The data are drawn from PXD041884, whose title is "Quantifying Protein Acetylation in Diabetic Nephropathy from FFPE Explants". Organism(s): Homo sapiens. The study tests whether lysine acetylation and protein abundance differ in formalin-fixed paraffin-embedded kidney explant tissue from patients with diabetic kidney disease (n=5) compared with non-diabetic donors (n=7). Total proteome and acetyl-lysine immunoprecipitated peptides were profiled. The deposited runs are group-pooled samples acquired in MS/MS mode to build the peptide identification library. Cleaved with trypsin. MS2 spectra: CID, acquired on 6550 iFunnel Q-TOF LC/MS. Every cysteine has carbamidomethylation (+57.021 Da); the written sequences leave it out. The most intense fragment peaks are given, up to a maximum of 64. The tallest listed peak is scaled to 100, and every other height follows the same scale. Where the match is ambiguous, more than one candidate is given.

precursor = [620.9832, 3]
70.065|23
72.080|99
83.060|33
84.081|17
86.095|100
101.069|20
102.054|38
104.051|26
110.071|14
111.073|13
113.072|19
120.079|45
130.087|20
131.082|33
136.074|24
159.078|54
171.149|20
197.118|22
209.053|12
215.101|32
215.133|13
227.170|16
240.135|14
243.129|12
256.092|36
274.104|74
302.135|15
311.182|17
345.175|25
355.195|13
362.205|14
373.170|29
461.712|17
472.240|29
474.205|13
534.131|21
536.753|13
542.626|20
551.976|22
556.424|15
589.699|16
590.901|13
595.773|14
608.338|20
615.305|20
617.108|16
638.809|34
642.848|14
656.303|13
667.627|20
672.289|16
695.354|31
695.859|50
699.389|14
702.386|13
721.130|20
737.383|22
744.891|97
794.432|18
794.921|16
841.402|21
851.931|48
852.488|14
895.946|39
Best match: ASDVVLGFAELEGYLQK with a sodium ion in place of a proton (+21.982 Da) (unlocalised)
Probability correct: 0.40
Could also be: n/a
Precursor neutral mass: 1859.928 Da
What each peak is: y5 608.338, y6 737.383, y11(2+) 638.809, y12(2+) 695.354, y13(2+) 744.891, y14(2+) 794.432, y15(2+) 851.931, b2 159.078, b3 274.104, b4 373.170, b5 472.240, y1-NH3 130.087, b3-H2O 256.092, a2 131.082, a4 345.175, prec-NH3(3+) 615.305, int DV 215.101, int SDV 302.135, imm(V) 72.080, imm(K-NH3) 84.081, imm(L/I) 86.095, imm(E) 102.054, imm(F) 120.079, imm(Y) 136.074, y12(2+) M+1 695.859